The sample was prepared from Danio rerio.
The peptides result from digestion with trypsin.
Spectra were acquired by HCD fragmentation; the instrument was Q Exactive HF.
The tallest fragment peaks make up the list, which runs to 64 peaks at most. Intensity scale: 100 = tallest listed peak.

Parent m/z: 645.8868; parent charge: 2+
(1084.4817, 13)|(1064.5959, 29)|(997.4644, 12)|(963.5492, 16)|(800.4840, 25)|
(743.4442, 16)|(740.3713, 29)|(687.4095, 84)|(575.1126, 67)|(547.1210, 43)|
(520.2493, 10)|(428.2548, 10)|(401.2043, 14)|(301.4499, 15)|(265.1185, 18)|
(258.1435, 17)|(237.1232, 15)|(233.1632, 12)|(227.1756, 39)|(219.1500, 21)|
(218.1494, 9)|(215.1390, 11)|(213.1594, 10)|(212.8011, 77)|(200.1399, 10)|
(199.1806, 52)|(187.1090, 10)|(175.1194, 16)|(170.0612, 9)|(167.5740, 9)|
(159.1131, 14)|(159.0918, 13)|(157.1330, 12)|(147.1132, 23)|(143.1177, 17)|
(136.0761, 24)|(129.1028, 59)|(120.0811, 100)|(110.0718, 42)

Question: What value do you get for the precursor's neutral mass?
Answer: 1289.759 Da, obtained as 2 × (m/z − 1.00728).

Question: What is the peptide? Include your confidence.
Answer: LLTYLPGTTIAK
Confidence in the match: 99%

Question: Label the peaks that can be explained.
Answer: 129.1028 [y1-18] | 136.0761 [imm Y] | 147.1132 [y1] | 199.1806 [a2] | 200.1399 [y2-18] | 218.1494 [y2] | 227.1756 [b2] | 687.4095 [y7] | 800.4840 [y8] | 963.5492 [y9] | 1064.5959 [y10]

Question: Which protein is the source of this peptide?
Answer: Hydroxylysine kinase (hykk, A8WFT6), residues 114 to 125 (shared; other genes: 1).

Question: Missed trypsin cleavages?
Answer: It has none.

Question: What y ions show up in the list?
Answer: y1, y2, y7, y8, y9 and y10.

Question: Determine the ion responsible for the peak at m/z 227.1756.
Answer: At m/z 227.1756: b2, corresponding to the first 2 residues (LL), charge 1+.